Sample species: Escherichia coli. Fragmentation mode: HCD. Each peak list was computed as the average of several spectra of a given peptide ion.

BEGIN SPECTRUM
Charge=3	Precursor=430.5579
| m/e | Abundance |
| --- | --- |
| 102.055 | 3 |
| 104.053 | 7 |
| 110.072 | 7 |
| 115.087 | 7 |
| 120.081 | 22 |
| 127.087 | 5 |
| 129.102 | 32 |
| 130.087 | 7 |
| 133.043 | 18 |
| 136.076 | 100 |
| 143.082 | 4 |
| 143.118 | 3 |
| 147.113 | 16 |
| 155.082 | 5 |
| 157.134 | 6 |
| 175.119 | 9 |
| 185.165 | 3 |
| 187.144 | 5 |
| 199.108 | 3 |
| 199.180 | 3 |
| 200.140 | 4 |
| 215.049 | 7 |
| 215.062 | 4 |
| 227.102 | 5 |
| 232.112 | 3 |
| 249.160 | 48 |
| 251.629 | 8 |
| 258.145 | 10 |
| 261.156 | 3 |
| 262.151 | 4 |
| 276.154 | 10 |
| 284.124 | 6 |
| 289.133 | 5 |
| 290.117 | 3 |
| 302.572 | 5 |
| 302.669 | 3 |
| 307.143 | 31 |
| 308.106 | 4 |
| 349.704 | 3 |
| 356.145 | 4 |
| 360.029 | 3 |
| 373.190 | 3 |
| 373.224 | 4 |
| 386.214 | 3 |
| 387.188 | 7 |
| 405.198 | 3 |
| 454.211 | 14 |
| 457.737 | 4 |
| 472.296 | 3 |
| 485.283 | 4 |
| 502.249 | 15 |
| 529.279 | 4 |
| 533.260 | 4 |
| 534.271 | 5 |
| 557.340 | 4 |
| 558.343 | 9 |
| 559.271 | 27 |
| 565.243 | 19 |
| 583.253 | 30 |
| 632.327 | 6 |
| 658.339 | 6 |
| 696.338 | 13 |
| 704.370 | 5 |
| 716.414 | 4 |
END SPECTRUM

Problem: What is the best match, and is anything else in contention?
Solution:
1. MKLVC(+57.02)VGPEEK: 0.99

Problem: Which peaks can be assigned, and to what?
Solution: 102.06 = immonium E; 104.05 = immonium M; 129.10 = y1-H2O; 130.09 = y1-NH3; 133.04 = immonium C(cam); 147.11 = y1; 251.63 = y4++; 258.15 = y2-H2O; 276.15 = y2; 284.12 = GPE internal; 356.15 = PEE internal; 373.19 = LVC(+57.02) internal; 373.22 = b3; 387.19 = y3-H2O; 405.20 = y3; 472.30 = b4; 502.25 = y4; 559.27 = y5; 632.33 = b5; 658.34 = y6

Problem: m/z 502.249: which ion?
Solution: What appears at m/z 502.249 is y4, namely the last 4 residues (PEEK), charge 1+.

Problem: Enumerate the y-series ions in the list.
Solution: y1, y2, y3, y4, y5 and y6.

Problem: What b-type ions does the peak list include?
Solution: b3, b4 and b5.